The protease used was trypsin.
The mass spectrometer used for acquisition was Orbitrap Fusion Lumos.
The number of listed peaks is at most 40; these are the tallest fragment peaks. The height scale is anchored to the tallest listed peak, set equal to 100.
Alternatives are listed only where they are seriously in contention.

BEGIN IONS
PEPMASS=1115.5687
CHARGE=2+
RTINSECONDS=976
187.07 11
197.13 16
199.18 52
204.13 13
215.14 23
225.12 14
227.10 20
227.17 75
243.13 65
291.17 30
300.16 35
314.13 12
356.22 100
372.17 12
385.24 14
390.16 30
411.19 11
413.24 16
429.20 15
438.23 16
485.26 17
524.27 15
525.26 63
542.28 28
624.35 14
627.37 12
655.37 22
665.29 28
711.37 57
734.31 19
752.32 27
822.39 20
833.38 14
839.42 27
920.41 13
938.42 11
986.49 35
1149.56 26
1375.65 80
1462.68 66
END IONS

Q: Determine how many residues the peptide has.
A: Peptide length = 20 residues.

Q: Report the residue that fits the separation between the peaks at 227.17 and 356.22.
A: The separation is 129.05, consistent with glutamate (E) at residue mass 129.04.

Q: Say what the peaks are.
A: 204.13 -> y2 +GK, 291.17 -> y3 +S, 438.23 -> y4 +F, 525.26 -> y5 +S, 711.37 -> y7 +SV, 839.42 -> y8 +Q, 986.49 -> y9 +F, 1149.56 -> y10 +Y, 1375.65 -> y12 +PE, 1462.68 -> y13 +S, 227.17 -> b2 +IL, 356.22 -> b3 +E, 655.37 -> b6 +LEG, 822.39 -> y8-NH3, 199.18 -> a2, 627.37 -> a6, 187.07 -> int. EG, 215.14 -> int. LE-CO, 225.12 -> int. LE-H2O, 227.10 -> int. PE, 243.13 -> int. LE, 300.16 -> int. LEG, 314.13 -> int. SPE, 372.17 -> int. ELE, 390.16 -> int. PEY, 413.24 -> int. LEGI, 429.20 -> int. ELEG, 485.26 -> int. LELE, 665.29 -> int. PEYFQ, 752.32 -> int. PEYFQS

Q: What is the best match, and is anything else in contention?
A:
  ILELEGISPEYFQSVSFSGK (prob. 99%)

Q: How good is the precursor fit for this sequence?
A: The deviation from the calculated m/z of 1115.5675 is +1.0 ppm.